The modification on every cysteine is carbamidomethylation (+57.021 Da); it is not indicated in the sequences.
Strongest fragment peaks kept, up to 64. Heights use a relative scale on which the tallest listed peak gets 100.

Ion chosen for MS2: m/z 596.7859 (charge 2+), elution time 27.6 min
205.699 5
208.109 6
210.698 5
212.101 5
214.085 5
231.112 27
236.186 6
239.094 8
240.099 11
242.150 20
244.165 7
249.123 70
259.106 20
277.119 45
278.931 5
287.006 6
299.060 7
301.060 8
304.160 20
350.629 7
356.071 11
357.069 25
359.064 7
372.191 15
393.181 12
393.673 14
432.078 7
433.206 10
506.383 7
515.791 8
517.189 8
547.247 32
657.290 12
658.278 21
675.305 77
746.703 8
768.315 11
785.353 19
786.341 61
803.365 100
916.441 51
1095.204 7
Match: EFIQQNEER, 99%
Matched intensity: 73%
Bonds covered: 6 of 8
Measured neutral mass: 1191.557 Da
Peptide ends: one end was not made by the enzyme
Peak assignments:
  242.150 internal-IQ
  249.123 a2
  259.106 b2-H2O
  277.119 b2
  304.160 y2
  372.191 b3-H2O
  393.181 y6-H2O^2
  393.673 y6-NH3^2
  433.206 y3
  547.247 y4
  657.290 y5-H2O
  658.278 y5-NH3
  675.305 y5
  785.353 y6-H2O
  786.341 y6-NH3
  803.365 y6
  916.441 y7

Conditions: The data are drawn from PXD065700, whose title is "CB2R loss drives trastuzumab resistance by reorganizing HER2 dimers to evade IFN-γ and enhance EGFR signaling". The sample originates from Homo sapiens. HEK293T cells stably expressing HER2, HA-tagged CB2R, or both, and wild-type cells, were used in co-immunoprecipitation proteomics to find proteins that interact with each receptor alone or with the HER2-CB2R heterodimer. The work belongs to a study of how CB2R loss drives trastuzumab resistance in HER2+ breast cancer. Sample conditions: strain: HEK293T; material: cells; genotype: HER2 and HA-CB2R overexpression. Protease used: trypsin. Acquisition: HCD on Q Exactive.